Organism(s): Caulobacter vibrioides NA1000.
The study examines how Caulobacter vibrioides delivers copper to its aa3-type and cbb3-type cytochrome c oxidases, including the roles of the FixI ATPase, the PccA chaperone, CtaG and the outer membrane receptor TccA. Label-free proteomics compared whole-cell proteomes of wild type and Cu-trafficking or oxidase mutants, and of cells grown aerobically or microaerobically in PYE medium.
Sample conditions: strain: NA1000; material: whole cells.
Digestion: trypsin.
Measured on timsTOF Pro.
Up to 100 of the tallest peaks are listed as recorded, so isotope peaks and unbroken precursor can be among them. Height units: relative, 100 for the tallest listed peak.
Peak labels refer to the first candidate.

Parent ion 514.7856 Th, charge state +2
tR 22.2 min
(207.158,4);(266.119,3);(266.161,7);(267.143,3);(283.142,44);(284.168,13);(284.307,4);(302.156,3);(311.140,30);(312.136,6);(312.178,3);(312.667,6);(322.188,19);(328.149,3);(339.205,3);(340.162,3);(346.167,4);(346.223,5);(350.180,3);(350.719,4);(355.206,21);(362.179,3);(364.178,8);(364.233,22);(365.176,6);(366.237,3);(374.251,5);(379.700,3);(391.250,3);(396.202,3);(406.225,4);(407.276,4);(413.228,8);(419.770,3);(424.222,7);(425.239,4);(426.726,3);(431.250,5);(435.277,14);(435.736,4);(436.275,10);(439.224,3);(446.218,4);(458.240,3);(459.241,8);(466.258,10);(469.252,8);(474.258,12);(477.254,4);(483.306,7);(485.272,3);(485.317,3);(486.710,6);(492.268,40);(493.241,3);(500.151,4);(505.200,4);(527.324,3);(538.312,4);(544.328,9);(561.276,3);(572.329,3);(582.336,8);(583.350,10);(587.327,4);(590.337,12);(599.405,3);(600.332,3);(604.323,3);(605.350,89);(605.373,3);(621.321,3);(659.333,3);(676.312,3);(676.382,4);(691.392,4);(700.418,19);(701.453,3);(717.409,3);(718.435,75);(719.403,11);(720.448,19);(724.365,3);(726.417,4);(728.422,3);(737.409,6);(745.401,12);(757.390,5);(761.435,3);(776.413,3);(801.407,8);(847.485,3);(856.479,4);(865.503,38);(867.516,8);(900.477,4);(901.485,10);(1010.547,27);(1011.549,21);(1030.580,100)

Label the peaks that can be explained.
266.161 -> y2-H2O; 267.143 -> y2-NH3; 283.142 -> a2; 284.168 -> y2; 311.140 -> b2; 322.188 -> internal IHA; 355.206 -> y3; 364.233 -> internal IIH; 424.222 -> b3; 474.258 -> y4-H2O; 492.268 -> y4; 605.350 -> y5; 717.409 -> a6; 718.435 -> y6; 745.401 -> b6; 865.503 -> y7

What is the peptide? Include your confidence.
YFIIHAHK
Estimated probability: 0.99

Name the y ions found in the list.
y2, y3, y4, y5, y6 and y7.